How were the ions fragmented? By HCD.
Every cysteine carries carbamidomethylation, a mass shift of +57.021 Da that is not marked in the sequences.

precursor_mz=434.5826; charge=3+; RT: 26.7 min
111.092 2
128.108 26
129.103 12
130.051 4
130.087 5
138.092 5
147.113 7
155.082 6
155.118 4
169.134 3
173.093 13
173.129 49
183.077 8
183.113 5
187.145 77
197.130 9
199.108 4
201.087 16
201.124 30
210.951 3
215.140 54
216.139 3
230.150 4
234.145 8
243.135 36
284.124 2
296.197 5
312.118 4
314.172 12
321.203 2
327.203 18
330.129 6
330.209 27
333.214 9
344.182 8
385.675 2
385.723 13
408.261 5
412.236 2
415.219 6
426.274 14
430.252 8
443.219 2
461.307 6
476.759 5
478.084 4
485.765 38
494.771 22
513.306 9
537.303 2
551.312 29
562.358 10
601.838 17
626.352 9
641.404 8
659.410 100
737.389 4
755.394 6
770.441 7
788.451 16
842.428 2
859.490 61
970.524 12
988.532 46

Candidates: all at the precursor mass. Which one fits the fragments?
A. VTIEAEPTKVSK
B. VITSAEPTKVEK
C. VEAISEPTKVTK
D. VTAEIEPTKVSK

A, peptide VTIEAEPTKVSK.

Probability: 99%
Assignments:
y6 659.41
TI-CO internal 187.15
y8 859.49
TI internal 215.14
a2 173.13
y9 988.53
y9-H2O 2+ 485.77
IE internal 243.14
b2 201.12
y10 2+ 551.31
y6 2+ 330.21
y9 2+ 494.77
PTK internal 327.20
y11 2+ 601.84
y7 788.45
EA internal 201.09
PTKV internal 426.27
EA-CO internal 173.09
y7-H2O 2+ 385.72
IEA internal 314.17
y9-H2O 970.52
y1-H2O 129.10
y5 562.36
PTKVS internal 513.31
y3 333.21
TI-H2O internal 197.13
y8 2+ 430.25
EA-H2O internal 183.08
y2 234.15
y6-H2O 641.40
TIE internal 344.18
y1 147.11
y7-H2O 770.44
y4 461.31
TIEA internal 415.22
EAE internal 330.13
b2-H2O 183.11
b3-H2O 296.20
b9-NH3 2+ 476.76
y1-NH3 130.09
EAE-H2O internal 312.12
PT internal 199.11
TK internal 230.15
y6-H2O 2+ 321.20